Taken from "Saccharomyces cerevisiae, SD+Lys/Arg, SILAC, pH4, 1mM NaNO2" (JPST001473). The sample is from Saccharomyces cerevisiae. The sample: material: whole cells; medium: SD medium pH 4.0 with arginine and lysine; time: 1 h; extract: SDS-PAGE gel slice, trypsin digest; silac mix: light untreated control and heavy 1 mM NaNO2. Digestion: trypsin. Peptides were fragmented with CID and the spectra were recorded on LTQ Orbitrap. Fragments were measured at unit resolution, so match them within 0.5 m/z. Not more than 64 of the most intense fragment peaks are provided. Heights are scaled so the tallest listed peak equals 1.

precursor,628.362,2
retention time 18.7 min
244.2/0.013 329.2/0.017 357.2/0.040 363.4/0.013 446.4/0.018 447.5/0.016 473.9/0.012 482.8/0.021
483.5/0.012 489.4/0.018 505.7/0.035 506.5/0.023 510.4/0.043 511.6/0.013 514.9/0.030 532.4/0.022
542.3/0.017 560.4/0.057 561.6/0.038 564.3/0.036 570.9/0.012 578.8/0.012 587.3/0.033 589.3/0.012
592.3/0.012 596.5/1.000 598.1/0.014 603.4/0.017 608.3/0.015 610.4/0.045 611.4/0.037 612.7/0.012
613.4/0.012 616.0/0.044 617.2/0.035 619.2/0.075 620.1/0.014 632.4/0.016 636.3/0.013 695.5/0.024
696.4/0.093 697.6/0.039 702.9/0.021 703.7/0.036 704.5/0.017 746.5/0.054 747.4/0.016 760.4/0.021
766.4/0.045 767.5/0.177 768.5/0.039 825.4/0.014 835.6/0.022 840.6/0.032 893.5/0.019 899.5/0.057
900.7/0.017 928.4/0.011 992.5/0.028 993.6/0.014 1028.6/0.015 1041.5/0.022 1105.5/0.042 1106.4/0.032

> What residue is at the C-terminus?
K = lysine.

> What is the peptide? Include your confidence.
  AGVEK[+4.0251]AGEM[+15.9949]VLK[+4.0251], secure

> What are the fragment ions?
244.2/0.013[?] 329.2/0.017[?] 357.2/0.040[b4] 363.4/0.013[?] 446.4/0.018[?] 447.5/0.016[?] 473.9/0.012[?] 482.8/0.021[?]
483.5/0.012[?] 489.4/0.018[?] 505.7/0.035[?] 506.5/0.023[?] 510.4/0.043[y4] 511.6/0.013[y4 isotope] 514.9/0.030[y9^2] 532.4/0.022[a6]
542.3/0.017[?] 560.4/0.057[b6] 561.6/0.038[?] 564.3/0.036[?] 570.9/0.012[?] 578.8/0.012[?] 587.3/0.033[?] 589.3/0.012[?]
592.3/0.012[?] 596.5/1.000[?] 598.1/0.014[?] 603.4/0.017[?] 608.3/0.015[?] 610.4/0.045[?] 611.4/0.037[?] 612.7/0.012[?]
613.4/0.012[?] 616.0/0.044[?] 617.2/0.035[b7] 619.2/0.075[?] 620.1/0.014[?] 632.4/0.016[?] 636.3/0.013[?] 695.5/0.024[?]
696.4/0.093[y6] 697.6/0.039[y6 isotope] 702.9/0.021[?] 703.7/0.036[?] 704.5/0.017[?] 746.5/0.054[b8] 747.4/0.016[b8 isotope] 760.4/0.021[?]
766.4/0.045[?] 767.5/0.177[y7] 768.5/0.039[y7 isotope] 825.4/0.014[?] 835.6/0.022[?] 840.6/0.032[?] 893.5/0.019[?] 899.5/0.057[y8]
900.7/0.017[y8 isotope] 928.4/0.011[?] 992.5/0.028[b10] 993.6/0.014[b10 isotope] 1028.6/0.015[?] 1041.5/0.022[?] 1105.5/0.042[b11] 1106.4/0.032[b11 isotope]

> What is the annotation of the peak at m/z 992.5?
mz=992.5; ion=b10; description=the first 10 residues (AGVEKAGEMV), charge 1+